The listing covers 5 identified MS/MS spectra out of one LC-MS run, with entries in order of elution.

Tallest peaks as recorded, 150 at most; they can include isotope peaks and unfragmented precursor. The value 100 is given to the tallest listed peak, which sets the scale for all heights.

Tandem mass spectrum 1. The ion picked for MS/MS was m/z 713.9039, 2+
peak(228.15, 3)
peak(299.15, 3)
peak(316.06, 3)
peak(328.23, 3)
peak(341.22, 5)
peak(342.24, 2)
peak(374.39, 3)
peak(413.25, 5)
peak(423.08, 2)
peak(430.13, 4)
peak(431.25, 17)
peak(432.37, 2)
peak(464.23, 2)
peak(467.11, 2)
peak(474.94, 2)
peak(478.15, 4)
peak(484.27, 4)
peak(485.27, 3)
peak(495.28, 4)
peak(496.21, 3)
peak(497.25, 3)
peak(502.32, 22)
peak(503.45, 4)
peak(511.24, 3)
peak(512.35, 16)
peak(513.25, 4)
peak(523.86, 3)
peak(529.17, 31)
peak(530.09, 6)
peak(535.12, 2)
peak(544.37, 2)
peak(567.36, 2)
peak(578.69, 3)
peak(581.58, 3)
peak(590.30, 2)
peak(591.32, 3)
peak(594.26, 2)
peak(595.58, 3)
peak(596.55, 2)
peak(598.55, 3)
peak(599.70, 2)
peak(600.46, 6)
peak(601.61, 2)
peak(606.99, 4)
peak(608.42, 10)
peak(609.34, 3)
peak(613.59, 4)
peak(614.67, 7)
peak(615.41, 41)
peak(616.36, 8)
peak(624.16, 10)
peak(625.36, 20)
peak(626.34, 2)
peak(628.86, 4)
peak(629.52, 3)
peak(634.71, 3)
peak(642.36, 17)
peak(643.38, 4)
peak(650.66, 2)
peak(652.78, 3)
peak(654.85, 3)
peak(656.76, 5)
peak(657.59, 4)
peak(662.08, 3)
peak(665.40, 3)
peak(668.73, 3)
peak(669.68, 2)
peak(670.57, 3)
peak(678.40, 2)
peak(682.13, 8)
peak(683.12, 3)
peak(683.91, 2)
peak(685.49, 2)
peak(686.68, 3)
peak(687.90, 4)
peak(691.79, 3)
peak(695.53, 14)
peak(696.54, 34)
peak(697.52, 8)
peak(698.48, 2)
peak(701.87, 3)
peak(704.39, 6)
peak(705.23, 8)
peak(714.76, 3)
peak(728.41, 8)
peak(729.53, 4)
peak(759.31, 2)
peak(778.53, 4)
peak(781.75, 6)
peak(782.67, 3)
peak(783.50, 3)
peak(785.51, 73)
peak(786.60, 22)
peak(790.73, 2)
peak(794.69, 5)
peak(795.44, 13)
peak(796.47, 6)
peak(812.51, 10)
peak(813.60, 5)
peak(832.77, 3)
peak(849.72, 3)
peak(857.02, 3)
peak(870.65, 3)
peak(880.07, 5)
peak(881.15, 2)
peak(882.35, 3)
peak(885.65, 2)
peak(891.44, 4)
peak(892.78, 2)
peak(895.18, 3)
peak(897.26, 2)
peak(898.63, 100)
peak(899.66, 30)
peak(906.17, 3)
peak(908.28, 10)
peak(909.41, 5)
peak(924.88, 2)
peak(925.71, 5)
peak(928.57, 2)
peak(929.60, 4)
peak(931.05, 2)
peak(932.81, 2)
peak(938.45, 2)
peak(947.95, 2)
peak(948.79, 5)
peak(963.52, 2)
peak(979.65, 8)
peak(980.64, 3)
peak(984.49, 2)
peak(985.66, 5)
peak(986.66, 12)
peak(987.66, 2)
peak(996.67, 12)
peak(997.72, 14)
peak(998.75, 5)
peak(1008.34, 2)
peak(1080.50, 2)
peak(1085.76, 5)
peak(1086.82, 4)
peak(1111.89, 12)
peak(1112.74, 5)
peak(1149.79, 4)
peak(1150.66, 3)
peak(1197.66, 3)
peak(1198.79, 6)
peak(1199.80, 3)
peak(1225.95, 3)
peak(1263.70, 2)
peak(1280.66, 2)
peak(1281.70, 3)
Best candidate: NSNNVLGIIAGNIK (99%)
Modified residues: none
Backbone bonds with an ion: 8 of 13
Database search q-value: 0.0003
Organism: Butyrivibrio fibrisolvens
Identified fragments:
299.15 b3-NH3
316.06 b3
430.13 b4
431.25 y4
432.37 y4 M+1
502.32 y5
503.45 y5 M+1
511.24 b5-H2O
512.35 b5-NH3
513.25 b5-NH3 M+1
529.17 b5
530.09 b5 M+1
615.41 y6
616.36 y6 M+1
625.36 b6-NH3
626.34 b6-NH3 M+1
642.36 b6
643.38 b6 M+1
705.23 p-H2O^2+
785.51 y8
786.60 y8 M+1
795.44 b8-NH3
796.47 b8-NH3 M+1
812.51 b8
813.60 b8 M+1
898.63 y9
899.66 y9 M+1
979.65 b10-NH3 or y10-H2O
996.67 b10
997.72 y10
998.75 y10 M+1
1111.89 y11
1112.74 y11 M+1
1263.70 b13-NH3
1280.66 b13

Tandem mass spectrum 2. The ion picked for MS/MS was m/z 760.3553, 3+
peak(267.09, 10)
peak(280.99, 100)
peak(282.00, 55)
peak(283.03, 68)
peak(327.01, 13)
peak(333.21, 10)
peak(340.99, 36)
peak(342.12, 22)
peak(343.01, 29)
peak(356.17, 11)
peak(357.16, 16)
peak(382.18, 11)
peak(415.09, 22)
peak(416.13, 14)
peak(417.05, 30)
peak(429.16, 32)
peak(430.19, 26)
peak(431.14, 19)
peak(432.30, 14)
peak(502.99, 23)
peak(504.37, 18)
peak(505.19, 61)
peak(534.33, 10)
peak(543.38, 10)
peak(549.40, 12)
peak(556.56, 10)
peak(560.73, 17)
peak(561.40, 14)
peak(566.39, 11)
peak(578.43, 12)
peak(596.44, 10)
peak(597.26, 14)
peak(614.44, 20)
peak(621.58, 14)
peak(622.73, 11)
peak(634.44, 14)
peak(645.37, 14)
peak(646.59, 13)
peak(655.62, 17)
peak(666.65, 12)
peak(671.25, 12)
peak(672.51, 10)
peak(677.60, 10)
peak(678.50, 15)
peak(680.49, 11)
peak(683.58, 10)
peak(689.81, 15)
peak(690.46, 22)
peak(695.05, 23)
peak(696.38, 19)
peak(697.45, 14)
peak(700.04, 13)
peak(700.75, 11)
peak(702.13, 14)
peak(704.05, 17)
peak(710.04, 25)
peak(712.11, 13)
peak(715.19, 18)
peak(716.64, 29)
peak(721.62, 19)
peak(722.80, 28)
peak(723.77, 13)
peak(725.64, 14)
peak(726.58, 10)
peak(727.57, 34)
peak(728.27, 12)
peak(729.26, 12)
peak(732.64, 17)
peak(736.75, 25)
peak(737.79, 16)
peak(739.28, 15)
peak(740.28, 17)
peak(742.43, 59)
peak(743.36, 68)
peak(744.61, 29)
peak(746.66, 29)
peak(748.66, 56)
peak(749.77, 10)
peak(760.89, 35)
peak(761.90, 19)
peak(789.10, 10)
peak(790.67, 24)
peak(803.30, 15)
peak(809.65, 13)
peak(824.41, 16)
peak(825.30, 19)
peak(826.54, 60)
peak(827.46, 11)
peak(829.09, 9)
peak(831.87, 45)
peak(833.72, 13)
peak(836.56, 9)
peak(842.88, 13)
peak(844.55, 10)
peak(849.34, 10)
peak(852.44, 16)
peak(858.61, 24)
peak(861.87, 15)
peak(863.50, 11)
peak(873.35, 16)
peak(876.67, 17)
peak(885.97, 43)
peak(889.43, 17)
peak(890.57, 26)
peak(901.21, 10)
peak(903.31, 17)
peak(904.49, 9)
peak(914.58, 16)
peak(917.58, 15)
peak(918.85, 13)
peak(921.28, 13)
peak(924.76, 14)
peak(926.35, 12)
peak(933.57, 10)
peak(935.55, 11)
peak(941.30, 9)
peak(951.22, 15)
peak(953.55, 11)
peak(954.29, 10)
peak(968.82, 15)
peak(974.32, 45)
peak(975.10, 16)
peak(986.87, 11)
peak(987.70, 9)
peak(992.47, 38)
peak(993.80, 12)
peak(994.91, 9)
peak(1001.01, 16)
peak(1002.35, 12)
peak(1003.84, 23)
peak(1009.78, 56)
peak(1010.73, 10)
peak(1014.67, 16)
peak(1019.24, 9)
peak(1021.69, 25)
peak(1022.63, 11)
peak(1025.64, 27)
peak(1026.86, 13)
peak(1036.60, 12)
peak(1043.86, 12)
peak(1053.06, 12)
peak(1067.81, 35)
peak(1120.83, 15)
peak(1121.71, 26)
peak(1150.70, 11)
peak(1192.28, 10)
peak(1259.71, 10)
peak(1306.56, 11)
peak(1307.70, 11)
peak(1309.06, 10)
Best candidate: QADDAILVDTSEMSIEEVADK (98%)
Modified residues: none
Backbone bonds with an ion: 6 of 20
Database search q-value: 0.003
Organism: Butyrivibrio fibrisolvens
Identified fragments:
333.21 y3
561.40 y5
690.46 y6
727.57 y13^2+
803.30 y7
826.54 b8
827.46 b8 M+1
974.32 b18^2+
1009.78 b19^2+

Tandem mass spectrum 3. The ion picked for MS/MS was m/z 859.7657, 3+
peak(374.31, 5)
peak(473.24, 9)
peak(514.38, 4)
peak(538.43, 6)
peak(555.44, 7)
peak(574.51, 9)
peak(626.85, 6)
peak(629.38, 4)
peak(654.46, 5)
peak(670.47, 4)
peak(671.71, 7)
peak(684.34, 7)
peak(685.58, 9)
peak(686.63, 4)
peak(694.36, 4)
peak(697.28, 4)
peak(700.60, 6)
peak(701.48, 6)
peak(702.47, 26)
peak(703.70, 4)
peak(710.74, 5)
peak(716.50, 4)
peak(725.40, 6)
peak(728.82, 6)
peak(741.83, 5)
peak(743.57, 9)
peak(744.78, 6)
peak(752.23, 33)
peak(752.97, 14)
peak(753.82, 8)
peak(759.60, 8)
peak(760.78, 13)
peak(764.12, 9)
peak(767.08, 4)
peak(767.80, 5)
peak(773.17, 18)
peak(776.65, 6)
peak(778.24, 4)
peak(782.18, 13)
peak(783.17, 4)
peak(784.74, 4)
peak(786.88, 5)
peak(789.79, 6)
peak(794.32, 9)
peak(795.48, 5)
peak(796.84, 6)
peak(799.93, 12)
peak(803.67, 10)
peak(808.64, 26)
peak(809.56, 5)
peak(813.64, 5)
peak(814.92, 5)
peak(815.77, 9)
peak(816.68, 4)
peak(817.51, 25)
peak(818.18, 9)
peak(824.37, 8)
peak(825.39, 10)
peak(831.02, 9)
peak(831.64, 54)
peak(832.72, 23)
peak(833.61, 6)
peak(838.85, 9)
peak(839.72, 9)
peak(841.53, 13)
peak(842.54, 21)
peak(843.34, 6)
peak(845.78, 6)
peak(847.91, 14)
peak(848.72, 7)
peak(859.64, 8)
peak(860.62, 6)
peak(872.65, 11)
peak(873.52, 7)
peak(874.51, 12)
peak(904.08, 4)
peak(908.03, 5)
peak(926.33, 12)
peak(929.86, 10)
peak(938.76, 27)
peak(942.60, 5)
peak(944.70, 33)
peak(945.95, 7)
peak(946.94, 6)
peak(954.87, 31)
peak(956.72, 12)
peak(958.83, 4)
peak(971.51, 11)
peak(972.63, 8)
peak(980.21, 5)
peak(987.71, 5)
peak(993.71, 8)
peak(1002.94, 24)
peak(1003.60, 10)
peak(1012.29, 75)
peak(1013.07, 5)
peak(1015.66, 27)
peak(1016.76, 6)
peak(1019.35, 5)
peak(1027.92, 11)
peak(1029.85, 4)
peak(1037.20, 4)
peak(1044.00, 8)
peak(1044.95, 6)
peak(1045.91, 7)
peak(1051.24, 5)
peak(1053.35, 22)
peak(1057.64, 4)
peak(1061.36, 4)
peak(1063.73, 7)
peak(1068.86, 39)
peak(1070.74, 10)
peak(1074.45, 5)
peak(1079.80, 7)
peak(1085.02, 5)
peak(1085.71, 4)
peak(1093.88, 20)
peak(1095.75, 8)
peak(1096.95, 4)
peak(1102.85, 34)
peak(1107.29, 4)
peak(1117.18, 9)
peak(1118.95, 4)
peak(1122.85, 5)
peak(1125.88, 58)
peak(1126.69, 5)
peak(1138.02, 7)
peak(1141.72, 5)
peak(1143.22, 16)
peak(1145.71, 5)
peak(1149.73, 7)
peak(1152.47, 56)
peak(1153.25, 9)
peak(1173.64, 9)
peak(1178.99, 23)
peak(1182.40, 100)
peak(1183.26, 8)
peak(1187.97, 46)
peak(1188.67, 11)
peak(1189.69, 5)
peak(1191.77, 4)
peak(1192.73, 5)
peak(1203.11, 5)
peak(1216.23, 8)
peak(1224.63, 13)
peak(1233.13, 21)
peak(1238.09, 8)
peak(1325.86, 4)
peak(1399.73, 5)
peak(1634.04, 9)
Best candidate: ITLNIDGEGSHDFYALEQTVVAGK (99%)
Modified residues: none
Backbone bonds with an ion: 17 of 23
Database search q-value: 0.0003
Organism: Butyrivibrio fibrisolvens
Identified fragments:
374.31 y4
473.24 y5 or y9^2+
555.44 b5
574.51 y6
670.47 b6
685.58 y7-NH3
686.63 y7-NH3 M+1
702.47 y7
773.17 b14-H2O^2+
782.18 b14^2+
808.64 b15-H2O^2+
817.51 b15^2+
831.64 y8
832.72 y8 M+1
926.33 y17^2+
938.76 b17^2+
944.70 y9
954.87 y18^2+
1002.94 b18^2+
1012.29 y19^2+
1015.66 y10
1016.76 y10 M+1
1053.35 b19^2+
1068.86 y20^2+
1093.88 b20-H2O^2+
1102.85 b20^2+
1125.88 y21^2+
1143.22 b21-H2O^2+
1152.47 b21^2+
1178.99 b22-H2O^2+ or y11
1182.40 y22^2+
1187.97 b22^2+
1325.86 y12
1399.73 b13
1634.04 b15

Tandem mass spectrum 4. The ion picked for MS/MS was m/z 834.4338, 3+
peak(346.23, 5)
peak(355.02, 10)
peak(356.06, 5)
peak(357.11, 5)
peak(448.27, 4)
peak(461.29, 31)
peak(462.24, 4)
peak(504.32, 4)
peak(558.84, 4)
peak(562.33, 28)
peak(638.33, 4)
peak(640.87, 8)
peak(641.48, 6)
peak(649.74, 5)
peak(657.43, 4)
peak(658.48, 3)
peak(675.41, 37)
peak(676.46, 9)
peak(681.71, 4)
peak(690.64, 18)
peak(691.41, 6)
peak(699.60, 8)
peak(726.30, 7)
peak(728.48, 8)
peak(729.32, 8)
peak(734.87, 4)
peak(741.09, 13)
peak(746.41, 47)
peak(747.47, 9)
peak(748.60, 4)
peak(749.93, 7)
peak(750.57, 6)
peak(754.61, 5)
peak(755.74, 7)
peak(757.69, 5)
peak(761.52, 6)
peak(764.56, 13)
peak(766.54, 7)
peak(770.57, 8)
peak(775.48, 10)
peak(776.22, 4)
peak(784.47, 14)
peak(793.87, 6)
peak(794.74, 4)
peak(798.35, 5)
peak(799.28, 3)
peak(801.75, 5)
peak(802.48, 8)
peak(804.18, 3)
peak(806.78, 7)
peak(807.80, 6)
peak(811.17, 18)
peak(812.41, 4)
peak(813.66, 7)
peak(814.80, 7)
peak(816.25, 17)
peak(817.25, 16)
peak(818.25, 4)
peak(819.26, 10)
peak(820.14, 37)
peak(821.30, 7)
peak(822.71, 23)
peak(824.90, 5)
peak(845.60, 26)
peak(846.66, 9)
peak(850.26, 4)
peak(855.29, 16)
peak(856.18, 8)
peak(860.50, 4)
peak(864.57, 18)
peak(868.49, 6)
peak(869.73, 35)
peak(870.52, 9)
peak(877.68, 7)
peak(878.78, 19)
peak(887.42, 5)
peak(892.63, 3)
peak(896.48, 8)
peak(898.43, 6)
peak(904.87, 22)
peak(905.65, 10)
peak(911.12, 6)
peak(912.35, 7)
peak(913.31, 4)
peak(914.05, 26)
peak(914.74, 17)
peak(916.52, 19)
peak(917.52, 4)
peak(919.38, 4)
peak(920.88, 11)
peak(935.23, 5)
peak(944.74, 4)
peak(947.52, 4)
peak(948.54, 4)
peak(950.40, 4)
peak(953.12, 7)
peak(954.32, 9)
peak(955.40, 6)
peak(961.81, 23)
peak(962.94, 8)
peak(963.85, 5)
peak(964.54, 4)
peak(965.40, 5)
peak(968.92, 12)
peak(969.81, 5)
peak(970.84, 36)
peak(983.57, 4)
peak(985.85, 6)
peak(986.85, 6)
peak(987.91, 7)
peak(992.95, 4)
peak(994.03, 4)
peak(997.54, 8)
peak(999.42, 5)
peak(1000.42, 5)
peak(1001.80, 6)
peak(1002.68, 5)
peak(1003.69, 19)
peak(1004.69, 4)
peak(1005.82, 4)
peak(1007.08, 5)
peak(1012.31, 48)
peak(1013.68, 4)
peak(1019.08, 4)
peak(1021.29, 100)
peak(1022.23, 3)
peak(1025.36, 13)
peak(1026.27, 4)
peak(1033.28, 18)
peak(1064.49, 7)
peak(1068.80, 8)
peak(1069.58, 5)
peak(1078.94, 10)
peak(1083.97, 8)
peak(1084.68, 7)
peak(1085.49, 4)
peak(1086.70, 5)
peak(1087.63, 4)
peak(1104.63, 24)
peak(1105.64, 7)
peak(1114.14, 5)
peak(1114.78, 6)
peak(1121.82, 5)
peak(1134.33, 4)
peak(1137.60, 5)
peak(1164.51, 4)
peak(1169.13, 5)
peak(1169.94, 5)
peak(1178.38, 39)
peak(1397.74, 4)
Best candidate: LYNEAHGIVEATVTSAVALTDAQK (99%)
Modified residues: none
Backbone bonds with an ion: 12 of 23
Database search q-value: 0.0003
Organism: Butyrivibrio fibrisolvens
Identified fragments:
346.23 y3
461.29 y4
462.24 y4 M+1
562.33 y5
657.43 y6-H2O
675.41 y6
676.46 y6 M+1
690.64 b13-H2O^2+
699.60 b13^2+
728.48 y7-H2O or b6
741.09 b14-H2O^2+
746.41 y7
747.47 y7 M+1
784.47 b15-H2O^2+
802.48 y16^2+
820.14 b16-H2O^2+
845.60 y8
846.66 y8 M+1
869.73 b17-H2O^2+
878.78 b17^2+ or y18-H2O^2+
914.05 b18^2+
916.52 y9
917.52 y9 M+1
970.84 b19^2+
997.54 b9
1003.69 y10
1004.69 y10 M+1
1012.31 b20-H2O^2+
1021.29 b20^2+
1078.94 b21^2+
1104.63 y11
1105.64 y11 M+1
1178.38 b23^2+
1397.74 b13

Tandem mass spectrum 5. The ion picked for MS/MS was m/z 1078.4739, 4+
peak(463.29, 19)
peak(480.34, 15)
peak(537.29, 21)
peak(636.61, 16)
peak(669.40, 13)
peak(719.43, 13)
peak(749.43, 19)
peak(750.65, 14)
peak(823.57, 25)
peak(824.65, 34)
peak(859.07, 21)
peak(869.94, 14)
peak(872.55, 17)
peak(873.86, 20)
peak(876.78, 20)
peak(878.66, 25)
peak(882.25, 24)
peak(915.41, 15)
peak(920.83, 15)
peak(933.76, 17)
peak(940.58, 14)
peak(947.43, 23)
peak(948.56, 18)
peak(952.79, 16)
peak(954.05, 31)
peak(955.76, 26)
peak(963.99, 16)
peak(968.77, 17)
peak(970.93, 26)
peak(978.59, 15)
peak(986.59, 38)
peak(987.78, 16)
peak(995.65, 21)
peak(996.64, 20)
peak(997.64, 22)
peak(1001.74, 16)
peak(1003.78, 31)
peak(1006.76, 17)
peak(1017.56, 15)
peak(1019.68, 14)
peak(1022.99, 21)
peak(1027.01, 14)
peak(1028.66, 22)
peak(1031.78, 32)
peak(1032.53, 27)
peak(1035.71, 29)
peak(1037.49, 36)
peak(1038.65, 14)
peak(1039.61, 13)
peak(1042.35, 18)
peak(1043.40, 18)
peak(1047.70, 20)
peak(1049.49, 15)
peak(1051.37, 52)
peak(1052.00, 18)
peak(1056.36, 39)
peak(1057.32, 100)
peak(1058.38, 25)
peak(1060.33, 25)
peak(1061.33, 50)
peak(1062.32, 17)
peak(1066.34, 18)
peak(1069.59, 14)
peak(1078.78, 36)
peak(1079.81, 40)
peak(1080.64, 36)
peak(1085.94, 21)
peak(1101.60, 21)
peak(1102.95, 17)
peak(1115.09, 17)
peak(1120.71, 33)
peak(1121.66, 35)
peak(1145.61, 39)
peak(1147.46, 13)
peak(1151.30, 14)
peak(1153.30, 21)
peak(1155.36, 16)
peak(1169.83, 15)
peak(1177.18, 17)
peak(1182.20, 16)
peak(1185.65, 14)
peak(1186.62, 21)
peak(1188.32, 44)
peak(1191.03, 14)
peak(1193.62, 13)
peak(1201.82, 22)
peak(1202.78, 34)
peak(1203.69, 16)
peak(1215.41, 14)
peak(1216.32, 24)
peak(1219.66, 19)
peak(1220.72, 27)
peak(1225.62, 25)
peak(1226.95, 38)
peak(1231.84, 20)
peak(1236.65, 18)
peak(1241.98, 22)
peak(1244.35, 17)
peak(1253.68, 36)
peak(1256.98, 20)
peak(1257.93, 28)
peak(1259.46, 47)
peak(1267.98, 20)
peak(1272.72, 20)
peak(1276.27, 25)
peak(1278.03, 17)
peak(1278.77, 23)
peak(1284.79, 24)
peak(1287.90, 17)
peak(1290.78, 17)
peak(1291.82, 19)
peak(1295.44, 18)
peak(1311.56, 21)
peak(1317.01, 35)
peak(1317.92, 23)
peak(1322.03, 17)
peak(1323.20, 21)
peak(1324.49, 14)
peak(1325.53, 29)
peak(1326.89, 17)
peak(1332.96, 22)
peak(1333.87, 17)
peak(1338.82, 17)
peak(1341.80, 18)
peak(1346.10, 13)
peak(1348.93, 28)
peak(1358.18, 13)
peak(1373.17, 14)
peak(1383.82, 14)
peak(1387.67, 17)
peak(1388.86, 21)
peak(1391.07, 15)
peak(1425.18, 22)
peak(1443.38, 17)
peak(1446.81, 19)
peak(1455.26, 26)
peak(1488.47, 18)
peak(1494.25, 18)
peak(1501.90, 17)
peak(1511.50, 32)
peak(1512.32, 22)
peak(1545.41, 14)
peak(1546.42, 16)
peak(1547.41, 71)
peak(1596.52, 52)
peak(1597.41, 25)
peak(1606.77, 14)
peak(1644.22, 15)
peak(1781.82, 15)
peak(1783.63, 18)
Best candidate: RDM[+15.9949]QYLYNDGDLFNFM[+15.9949]DTESYEQIAVNQEIVGDSMK (90%)
Modified residues: oxidation on M3 and oxidation on M16
Backbone bonds with an ion: 11 of 35
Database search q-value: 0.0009
Organism: Butyrivibrio fibrisolvens
Identified fragments:
480.34 y4
537.29 y5
749.43 y7
824.65 b13^2+
986.59 b7
987.78 b7 M+1
1028.66 b16^2+
1120.71 y10
1215.41 b9
1219.66 y11
1272.72 b10 or y12-H2O
1290.78 y12
1317.01 b21-H2O^2+
1387.67 b11
1511.50 b24^2+
1596.52 b26^2+
1781.82 b29^2+

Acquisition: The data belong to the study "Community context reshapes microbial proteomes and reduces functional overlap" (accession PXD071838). Proteolytic enzyme: trypsin. Precursors were fragmented using CID. Expect fragment mass errors of up to 0.5 m/z.